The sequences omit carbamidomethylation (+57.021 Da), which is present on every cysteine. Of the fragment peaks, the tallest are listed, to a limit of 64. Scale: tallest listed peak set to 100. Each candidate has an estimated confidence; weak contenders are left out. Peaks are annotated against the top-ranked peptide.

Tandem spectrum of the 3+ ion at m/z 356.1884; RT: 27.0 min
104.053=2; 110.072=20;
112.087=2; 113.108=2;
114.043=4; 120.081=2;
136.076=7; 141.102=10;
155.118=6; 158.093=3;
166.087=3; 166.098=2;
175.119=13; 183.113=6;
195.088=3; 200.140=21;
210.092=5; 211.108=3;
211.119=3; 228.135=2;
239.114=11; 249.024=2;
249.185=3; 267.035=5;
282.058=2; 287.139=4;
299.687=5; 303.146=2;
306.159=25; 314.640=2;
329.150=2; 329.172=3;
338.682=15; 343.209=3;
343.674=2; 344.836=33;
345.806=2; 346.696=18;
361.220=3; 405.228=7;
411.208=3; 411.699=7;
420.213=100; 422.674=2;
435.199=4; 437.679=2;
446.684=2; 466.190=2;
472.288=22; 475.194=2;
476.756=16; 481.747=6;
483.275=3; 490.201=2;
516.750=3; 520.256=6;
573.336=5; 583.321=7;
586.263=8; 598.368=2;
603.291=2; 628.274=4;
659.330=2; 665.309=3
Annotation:
y1 +R 175.119
y2 +M 306.159
y3 +V 405.228
y4 +D 520.256
y5²⁺ +R 338.682
y6²⁺ +Y 420.213
y7²⁺ +L 476.756
b2 +NL 228.135
y1-NH3 158.093
y5-NH3 659.330
y6-H2O²⁺ 411.208
y6-NH3²⁺ 411.699
b2-NH3 211.108
a2 200.140
int YRD 435.199
M immonium 104.053
R-NH3 immonium 112.087
Y immonium 136.076
Suggested sequence: NLYRDVMR
Certainty: 70%
Other contenders: [Carbamyl]-ALYRDVMR (20%)
The fragments do not clearly separate these candidates.

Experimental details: The analysed material came from Homo sapiens. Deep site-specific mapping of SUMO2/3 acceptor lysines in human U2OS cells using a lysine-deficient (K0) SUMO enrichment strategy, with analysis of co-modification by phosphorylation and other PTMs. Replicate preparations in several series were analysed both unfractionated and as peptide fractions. Sample details: strain: U2OS; material: cells; method: Q Exactive HF; fraction: F4. Enzyme used for proteolysis: trypsin. Fragmentation was carried out by HCD.